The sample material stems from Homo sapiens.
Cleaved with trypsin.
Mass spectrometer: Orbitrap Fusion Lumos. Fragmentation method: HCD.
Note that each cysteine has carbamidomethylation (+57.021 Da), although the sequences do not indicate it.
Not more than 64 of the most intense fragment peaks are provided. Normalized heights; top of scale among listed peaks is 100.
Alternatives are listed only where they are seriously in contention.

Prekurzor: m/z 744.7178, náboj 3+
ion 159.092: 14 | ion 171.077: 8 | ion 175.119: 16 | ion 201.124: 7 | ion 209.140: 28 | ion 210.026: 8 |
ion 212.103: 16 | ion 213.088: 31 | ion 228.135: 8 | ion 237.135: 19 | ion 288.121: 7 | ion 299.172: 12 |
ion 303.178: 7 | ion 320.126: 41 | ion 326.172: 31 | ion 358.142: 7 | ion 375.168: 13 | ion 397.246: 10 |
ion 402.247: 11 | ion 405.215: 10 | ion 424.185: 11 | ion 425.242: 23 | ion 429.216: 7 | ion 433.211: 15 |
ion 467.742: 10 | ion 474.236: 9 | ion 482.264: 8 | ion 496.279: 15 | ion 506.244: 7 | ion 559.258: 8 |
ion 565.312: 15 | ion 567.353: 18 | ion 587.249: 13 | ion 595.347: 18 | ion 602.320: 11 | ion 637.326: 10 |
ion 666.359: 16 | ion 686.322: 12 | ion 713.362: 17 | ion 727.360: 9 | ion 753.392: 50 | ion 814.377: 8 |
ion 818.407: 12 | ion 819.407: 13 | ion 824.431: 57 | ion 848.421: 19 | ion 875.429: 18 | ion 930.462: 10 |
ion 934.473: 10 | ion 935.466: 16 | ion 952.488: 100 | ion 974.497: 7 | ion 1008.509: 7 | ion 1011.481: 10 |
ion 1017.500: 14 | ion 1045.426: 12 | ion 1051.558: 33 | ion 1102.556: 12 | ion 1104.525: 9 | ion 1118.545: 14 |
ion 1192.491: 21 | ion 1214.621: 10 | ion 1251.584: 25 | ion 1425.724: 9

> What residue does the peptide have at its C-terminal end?
Arginine, R.

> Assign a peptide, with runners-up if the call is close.
GLPDLVPDPNYVQASTYVQR - 99%

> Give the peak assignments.
y1+ = 175.119; internal-PN = 212.103; internal-PD = 213.088; internal-VQ = 228.135; internal-VQA = 299.172; y2+ = 303.178; internal-LPD = 326.172; internal-PNY = 375.168; y3+ = 402.247; internal-PDPN = 424.185; internal-PDLV = 425.242; y8-H2O++ = 467.742; internal-PNYV = 474.236; b5+ = 496.279; y4+ = 565.312; a6+ = 567.353; internal-PDPNY = 587.249; b6+ = 595.347; internal-PDLVPD = 637.326; y5+ = 666.359; y12++ = 713.362; y6+ = 753.392; y14++ = 819.407; y7+ = 824.431; y8-H2O+ = 934.473; y8-NH3+ = 935.466; y8+ = 952.488; y9+ = 1051.558; y10+ = 1214.621; y12+ = 1425.724

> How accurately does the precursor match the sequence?
By calculation the m/z is 744.7147, which means an error of +4.2 ppm.